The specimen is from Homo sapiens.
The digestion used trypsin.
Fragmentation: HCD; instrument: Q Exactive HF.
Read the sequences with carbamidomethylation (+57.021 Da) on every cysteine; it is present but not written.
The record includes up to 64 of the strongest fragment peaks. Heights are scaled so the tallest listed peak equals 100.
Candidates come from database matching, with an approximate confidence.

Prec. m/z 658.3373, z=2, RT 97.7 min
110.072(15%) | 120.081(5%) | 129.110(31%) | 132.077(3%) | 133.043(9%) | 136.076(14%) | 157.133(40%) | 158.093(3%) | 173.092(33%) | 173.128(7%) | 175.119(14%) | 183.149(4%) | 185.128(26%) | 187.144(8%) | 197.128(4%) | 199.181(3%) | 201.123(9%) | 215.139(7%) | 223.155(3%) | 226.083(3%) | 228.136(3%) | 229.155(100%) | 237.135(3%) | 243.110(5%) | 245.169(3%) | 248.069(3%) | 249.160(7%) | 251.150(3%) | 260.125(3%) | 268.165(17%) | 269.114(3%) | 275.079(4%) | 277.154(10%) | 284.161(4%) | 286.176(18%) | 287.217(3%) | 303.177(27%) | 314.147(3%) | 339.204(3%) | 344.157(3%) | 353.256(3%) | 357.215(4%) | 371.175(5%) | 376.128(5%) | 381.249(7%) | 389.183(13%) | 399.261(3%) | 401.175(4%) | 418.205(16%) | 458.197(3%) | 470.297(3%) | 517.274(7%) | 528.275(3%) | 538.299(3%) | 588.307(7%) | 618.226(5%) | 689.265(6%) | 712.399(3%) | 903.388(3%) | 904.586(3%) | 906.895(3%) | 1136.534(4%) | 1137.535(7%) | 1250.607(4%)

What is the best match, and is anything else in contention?
AITIANQTNCPL
How sure: almost certain, 99%

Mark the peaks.
229.16 -> y2, 157.13 -> a2, 185.13 -> b2, 286.18 -> b3, 268.17 -> b3-H2O, 389.18 -> y3, 133.04 -> imm. C(cam), 381.25 -> b4-H2O, 376.13 -> internal TNC, 371.18 -> y3-H2O, 314.15 -> internal ANQ, 470.30 -> b5, 344.16 -> internal NQT, 712.40 -> b7, 399.26 -> b4, 458.20 -> internal NQTN

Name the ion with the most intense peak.
Ion y2 is the peak at m/z 229.155: the last 2 residues (PL), charge 1+.

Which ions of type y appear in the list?
y2 and y3.

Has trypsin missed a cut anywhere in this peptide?
None were missed.